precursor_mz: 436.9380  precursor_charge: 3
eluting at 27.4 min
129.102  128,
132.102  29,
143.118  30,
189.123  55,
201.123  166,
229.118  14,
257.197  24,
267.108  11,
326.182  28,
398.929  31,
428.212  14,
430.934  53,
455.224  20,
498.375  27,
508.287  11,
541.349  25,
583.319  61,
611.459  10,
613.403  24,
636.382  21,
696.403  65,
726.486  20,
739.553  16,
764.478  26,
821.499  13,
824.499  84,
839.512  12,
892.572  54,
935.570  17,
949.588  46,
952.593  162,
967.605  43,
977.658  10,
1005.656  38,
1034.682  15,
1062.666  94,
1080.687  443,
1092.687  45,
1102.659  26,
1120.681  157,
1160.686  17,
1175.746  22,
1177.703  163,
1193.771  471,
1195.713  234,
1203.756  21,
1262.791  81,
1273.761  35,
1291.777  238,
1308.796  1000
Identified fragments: 132.102 is y1 +L; 189.123 is y2 +G; 326.182 is y3 +H; 455.224 is y4 +E; 583.319 is y5 +K; 696.403 is y6 +L; 824.499 is y7 +K; 952.593 is y8 +K; 1080.687 is y9 +K; 1193.771 is y10 +L; 229.118 is b2 +DL; 613.403 is b5 +KKK; 726.486 is b6 +L; 1120.681 is b9 +KEH; 1177.703 is b10 +G; 935.570 is y8-NH3; 1160.686 is b10-NH3; 201.123 is a2; 1092.687 is a9; 430.934 is prec-H2O^3; 1308.796 is prec; 257.197 is int(KK); 267.108 is int(EH); 498.375 is int(LKKK); 508.287 is int(LKEH)
Suggested sequence: DLKKKLKEHGL - confident, 99%
PTMs: none
Formula: C59H105N17O16
Precursor error: -0.3 ppm
Matched intensity: 71%
Backbone bonds with an ion: 10 of 10
From protein: E3 ubiquitin-protein ligase RAD18 (RAD18, Q9NS91)
Residues: 255-265

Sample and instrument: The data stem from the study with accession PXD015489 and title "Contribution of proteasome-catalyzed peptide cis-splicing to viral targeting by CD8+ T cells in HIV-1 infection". Sample origin: Homo sapiens. Conditions of this sample: strain: C8166; material: T cell line cells; treatment: uninfected; extract: HLA class I-bound peptides (W6/32 immunoprecipitation). Data were acquired on peptides that had not been treated with a protease. Data were collected on Orbitrap Fusion Lumos.